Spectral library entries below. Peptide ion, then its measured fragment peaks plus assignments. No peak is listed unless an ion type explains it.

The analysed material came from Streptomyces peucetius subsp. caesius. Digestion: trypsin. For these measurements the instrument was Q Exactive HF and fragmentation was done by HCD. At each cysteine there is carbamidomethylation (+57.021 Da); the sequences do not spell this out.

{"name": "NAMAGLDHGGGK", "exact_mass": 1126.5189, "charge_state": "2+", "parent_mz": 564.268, "Mz": [84.082,86.097,87.056,88.040,104.053,110.072,115.050,129.102,147.113,158.093,169.061,175.090,186.088,203.085,299.118,300.102,317.129,318.176,406.206,455.236,471.726,570.263,722.357,740.370,793.391,811.406,942.447], "intensity": [9.3,7.8,8.2,9.4,76.6,12.6,7.7,14.1,4.3,100.0,4.8,17.3,71.3,15.3,5.7,14.3,45.6,24.5,12.2,42.3,8.8,18.2,10.0,62.6,16.3,68.6,24.6], "ion": ["imm(K-NH3)","imm(L/I)","a1","imm(D)","imm(M)","imm(H)","internal-GG","y1-H2O","y1","a2","b2-NH3","internal-AM-CO","b2","internal-AM","b3-H2O","b3-NH3","b3","y4","y9(2+)","y5","y10(2+)","y6","y8-H2O","y8","y9-H2O","y9","y10"]}
Probability: 99%

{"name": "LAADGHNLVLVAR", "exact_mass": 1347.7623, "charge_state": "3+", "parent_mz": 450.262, "Mz": [110.072,157.134,158.093,167.093,175.119,185.129,185.165,195.088,213.160,229.131,246.157,309.131,345.226,381.151,440.290,452.770,458.308,461.284,489.795,547.313,557.378,574.317,582.826,618.346,670.461,767.477,784.506,978.586], "intensity": [62.6,100.0,17.2,14.7,66.5,45.7,15.4,25.7,9.4,11.2,22.3,11.4,26.5,12.3,9.0,7.3,68.5,18.4,14.1,10.1,63.3,12.6,17.6,27.5,46.9,7.7,75.1,7.3], "ion": ["imm(H)","a2","y1-NH3","internal-GH-CO","y1","b2","internal-LV-CO","internal-GH","internal-LV","y2-NH3","y2","internal-GHN","y3","internal-ADGH","internal-NLVL","y8-NH3(2+)","y4","y8(2+)","y9(2+)","y10(2+)","y5","y11-NH3(2+)","y11(2+)","y12(2+)","y6","y7-NH3","y7","y9"]}
Probability: 99%

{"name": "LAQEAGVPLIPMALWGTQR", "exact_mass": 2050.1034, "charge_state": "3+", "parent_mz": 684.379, "Mz": [157.133,159.078,159.091,175.119,183.149,185.129,200.103,201.087,201.106,211.145,229.100,258.109,286.151,300.137,303.176,313.188,324.228,329.146,413.220,442.230,444.223,461.247,530.273,570.285,647.326,651.346,652.333,669.358,760.407,766.405,831.447,879.496,962.491,1059.542], "intensity": [6.7,4.7,21.5,13.7,17.4,7.4,5.3,4.7,32.5,27.2,23.9,6.6,6.3,33.7,4.5,6.0,12.4,8.4,14.8,4.7,5.0,37.6,7.1,7.3,44.7,5.6,8.3,26.3,27.3,4.4,48.5,7.0,20.1,100.0], "ion": ["a2","internal-GT","imm(W)","y1","internal-PL-CO","b2","internal-AQ","internal-EA","internal-PM-CO","internal-PL","internal-PM","internal-QE","y2-NH3","internal-PMA","y2","b3","internal-PLI","internal-AQE","internal-IPMA","b4","y4-NH3","y4","y9(2+)","b6","y5","b7-H2O","b7-NH3","b7","y6","b8","y7","b9","y8","y9"]}
Probability: 99%